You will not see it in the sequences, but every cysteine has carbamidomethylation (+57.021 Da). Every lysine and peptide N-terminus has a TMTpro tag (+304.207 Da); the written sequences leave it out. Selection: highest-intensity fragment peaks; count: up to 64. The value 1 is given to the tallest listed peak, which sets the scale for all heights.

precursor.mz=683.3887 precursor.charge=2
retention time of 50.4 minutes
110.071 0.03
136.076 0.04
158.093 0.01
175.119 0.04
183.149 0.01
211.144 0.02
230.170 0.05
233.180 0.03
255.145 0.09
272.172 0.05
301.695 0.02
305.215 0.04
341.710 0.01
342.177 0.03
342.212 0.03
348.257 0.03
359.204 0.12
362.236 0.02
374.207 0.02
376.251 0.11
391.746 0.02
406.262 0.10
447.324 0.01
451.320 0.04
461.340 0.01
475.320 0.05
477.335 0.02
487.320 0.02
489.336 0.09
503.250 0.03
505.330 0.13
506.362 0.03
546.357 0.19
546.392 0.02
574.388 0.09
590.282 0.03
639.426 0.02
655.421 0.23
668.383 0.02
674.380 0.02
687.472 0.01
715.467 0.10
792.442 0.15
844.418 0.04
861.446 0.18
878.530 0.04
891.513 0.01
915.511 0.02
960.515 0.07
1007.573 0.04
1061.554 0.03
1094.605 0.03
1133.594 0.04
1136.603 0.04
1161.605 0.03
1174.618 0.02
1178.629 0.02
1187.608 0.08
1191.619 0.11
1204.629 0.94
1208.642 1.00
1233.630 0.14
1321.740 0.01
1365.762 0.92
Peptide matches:
1) TVPIYESPR [50%]
2) TVPLYESPR [50%]
I/L variants: identical fragment masses.
Neutral mass: 1364.763 Da
Peak assignments (first sequence): 1365.762 parent; 861.446 y7; 505.330 b2; 359.204 y3; 715.467 b4; 406.262 b1; 255.145 y2-NH3; 574.388 a3; 960.515 y8; 272.172 y2; 136.076 immonium Y; 1007.573 b6; 878.530 b5; 175.119 y1; 305.215 tag ion; 844.418 y7-NH3; 1094.605 b7; 342.177 y3-NH3; 503.250 int. PIYE; 590.282 int. PIYES; 487.320 b2-H2O; 477.335 a2; 674.380 parent-H2O^2+; 374.207 int. PIY; 687.472 a4; 158.093 y1-NH3

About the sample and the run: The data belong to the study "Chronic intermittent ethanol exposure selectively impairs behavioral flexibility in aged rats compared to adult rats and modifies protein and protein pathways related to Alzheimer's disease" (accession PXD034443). This one is from Rattus norvegicus. Recorded for this sample: material: hippocampus; time: aged (70 weeks old at start); tmt mix: ethanol gavage and water gavage rats; fraction: 2. Proteins were proteolysed with trypsin. Spectra from Q Exactive HF.